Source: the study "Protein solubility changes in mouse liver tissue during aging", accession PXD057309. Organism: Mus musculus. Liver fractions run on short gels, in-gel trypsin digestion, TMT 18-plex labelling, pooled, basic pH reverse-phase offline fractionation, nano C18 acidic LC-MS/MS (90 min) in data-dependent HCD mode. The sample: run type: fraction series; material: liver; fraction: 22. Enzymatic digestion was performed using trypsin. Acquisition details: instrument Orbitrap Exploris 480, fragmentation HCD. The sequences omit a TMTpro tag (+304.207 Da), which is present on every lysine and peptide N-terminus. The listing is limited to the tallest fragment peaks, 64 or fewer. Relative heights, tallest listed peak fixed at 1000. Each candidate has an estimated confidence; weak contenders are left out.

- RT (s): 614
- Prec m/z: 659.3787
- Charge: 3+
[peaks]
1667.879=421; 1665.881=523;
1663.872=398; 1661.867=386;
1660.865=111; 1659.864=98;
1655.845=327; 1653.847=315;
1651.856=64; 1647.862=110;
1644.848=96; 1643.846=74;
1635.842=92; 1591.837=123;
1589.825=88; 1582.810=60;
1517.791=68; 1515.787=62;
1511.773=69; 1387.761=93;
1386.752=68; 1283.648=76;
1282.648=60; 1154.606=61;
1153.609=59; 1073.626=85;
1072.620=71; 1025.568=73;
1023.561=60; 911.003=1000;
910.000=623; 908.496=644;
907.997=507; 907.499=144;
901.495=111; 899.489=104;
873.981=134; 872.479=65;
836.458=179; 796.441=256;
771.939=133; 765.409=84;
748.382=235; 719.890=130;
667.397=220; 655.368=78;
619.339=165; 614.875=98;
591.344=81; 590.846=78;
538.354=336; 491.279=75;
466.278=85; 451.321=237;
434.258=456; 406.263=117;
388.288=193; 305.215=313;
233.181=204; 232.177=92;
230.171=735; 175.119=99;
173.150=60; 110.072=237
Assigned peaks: 451.321 is y1, 538.354 is y2, 667.397 is y3, 796.441 is y4, 614.875 is y5(2+), 771.939 is y8(2+), 434.258 is b1, 491.279 is b2, 619.339 is b3, 748.382 is b4, 590.846 is b5(2+), 655.368 is b6(2+), 719.890 is b7(2+), 406.263 is a1, 591.344 is a3, 305.215 is tag ion
Suggested sequence: EGQEKEESK
Certainty: near certain, 99%
Alternatives: none
Mods: only the fixed ones; Molecular formula: C66[13C]21H145N15[15N]6O29; Bond coverage: 8 of 8